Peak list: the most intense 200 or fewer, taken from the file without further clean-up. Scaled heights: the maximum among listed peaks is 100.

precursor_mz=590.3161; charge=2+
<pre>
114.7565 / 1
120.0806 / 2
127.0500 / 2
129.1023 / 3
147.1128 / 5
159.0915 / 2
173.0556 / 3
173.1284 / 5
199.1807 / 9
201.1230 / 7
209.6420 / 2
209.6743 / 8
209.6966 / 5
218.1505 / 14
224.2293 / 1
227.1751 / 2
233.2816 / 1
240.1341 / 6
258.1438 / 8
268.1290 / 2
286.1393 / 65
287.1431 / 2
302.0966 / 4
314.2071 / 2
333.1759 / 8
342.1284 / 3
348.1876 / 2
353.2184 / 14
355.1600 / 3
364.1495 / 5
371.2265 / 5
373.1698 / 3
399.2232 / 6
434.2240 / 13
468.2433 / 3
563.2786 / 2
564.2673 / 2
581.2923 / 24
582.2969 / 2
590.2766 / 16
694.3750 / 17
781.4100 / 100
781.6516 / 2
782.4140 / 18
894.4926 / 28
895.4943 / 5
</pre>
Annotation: 147.11 = y1, 218.15 = y2, 333.18 = y3, 434.22 = y4, 581.29 = y5, 694.38 = y6, 781.41 = y7, 894.49 = y8, 173.06 = b2, 286.14 = b3, 399.22 = b4, 129.10 = y1-H2O, 201.12 = y2-NH3, 563.28 = y5-H2O, 564.27 = y5-NH3, 268.13 = b3-H2O, 468.24 = b5-H2O, 258.14 = a3, 371.23 = a4, 199.18 = internal-LI-CO, 227.18 = internal-LI, 314.21 = internal-LIS, 364.15 = internal-FTD, 120.08 = imm F, 287.14 = b3 13C, 582.30 = y5 13C, 782.41 = y7 13C, 895.49 = y8 13C
Candidate peptides:
1) GDLISIFTDAK	firm, 99%
PTMs: none
Elemental formula: C53H86N12O18
Calculated monoisotopic mass: 1178.6183 Da
Error: -0.6 ppm
Matched intensity: 82%
Protein: Methionine ABC transporter ATP-binding protein (BSQ49_03690, A0A3Q8CCQ4)
Residues: 235-245
Organism: Liquorilactobacillus hordei

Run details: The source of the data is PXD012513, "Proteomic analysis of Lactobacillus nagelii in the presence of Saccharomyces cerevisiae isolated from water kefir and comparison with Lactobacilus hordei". Sample details: organism: Liquorilactobacillus hordei; strain: TMW 1.1822; material: whole culture cells; treatment: none (single culture); time: 10 hour; medium: water kefir medium. Cleaved with trypsin. Acquisition details: instrument Q Exactive HF, fragmentation HCD.